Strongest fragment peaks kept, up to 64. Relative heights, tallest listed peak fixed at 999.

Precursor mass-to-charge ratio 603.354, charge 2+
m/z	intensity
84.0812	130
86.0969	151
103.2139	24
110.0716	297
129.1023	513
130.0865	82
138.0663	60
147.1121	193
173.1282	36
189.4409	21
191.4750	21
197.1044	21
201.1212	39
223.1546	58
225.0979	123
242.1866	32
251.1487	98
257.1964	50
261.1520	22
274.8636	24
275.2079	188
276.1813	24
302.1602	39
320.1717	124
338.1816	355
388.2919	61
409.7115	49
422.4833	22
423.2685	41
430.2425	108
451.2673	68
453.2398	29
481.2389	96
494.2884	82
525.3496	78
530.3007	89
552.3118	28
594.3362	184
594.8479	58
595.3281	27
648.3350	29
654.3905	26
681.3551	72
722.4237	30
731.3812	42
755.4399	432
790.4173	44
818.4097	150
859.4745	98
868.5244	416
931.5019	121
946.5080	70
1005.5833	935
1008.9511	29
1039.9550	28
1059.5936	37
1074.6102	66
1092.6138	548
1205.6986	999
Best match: ISHLTEHLKK
Certainty: very high, 99%
Calculated monoisotopic mass: 1204.6928 Da; Intensity explained: 88%; Bonds covered: 9 of 9; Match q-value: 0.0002; Protein match: Small ribosomal subunit protein uS15 (rpsO, A5FJZ2); Protein positions: 35-44; Species: Flavobacterium johnsoniae
Peak assignments: 84.08 [imm(K-NH3)]; 86.10 [imm(L/I)]; 110.07 [imm(H)]; 129.10 [y1-H2O]; 130.09 [y1-NH3]; 147.11 [y1]; 173.13 [a2]; 197.10 [int SH-CO]; 201.12 [b2]; 223.15 [int HL-CO]; 225.10 [int SH]; 242.19 [int LK]; 251.15 [int HL]; 257.20 [y2-H2O]; 275.21 [y2]; 320.17 [b3-H2O]; 338.18 [b3]; 388.29 [y3]; 409.71 [b7^2]; 423.27 [a4]; 451.27 [b4]; 481.24 [int HLTE]; 494.29 [y8-H2O^2]; 525.35 [y4]; 530.30 [b9^2]; 552.31 [b5]; 654.39 [y5]; 681.36 [b6]; 755.44 [y6]; 790.42 [a7]; 818.41 [b7]; 868.52 [y7]; 931.50 [b8]; 1005.58 [y8]; 1059.59 [b9]; 1074.61 [y9-H2O]; 1092.61 [y9]; 1205.70 [prec]

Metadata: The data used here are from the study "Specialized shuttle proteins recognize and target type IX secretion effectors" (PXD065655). This one is from Flavobacterium johnsoniae. Sample details: strain: CJ1827 (streptomycin-resistant derivative of ATCC 17061); material: cell lysate; medium: Casitone Yeast Extract (CYE); extract: anti-GFP co-immunoprecipitation after DSSO cross-linking. The protein sample was treated with trypsin for digestion. Data acquired on Q Exactive Plus. Fragment peaks have been charge-reduced to 1+ wherever their charge could be determined.